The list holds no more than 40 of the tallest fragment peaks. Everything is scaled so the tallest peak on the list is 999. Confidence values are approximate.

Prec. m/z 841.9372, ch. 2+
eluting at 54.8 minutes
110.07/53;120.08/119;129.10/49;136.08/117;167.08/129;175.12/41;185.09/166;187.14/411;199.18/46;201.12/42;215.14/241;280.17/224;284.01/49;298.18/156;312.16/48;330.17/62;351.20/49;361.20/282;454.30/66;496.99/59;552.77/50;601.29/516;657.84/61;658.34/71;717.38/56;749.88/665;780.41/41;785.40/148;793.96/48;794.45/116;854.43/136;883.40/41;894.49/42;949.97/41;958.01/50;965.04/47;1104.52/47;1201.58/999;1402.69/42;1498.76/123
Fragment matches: 175.12 [y1 +R]; 361.20 [y2 +W]; 717.38 [y5 +NLE]; 854.43 [y6 +H]; 1104.52 [y8 +SY]; 552.77 [y8^2]; 1201.58 [y9 +P]; 601.29 [y9^2]; 657.84 [y10^2 +L]; 1498.76 [y12 +PS]; 749.88 [y12^2]; 785.40 [y13^2 +A]; 351.20 [b4-H2O]; 167.08 [int PS-H2O]; 185.09 [int PS]; 201.12 [int SL]; 280.17 [int PSL-H2O]; 298.18 [int PSL]; 110.07 [immonium H]; 136.08 [immonium Y]; 658.34 [y10^2+i]
Candidate: LAPSLPSYHNLEWR
Probability correct: 0.99
Runners-up: none
Molecular formula: C78H115N21O21; Theoretical neutral mass: 1681.8576 Da; Precursor error: +1.3 ppm; Matched intensity: 72%; Bonds covered: 9 of 13; Protein match: COMM domain-containing protein 2 (COMMD2, Q86X83); Taxon: Homo sapiens; Residues the ladder does not order: P3-S4, S7-Y8, N10-E12

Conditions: The sample was prepared from Homo sapiens. Note that fragmentation was by HCD.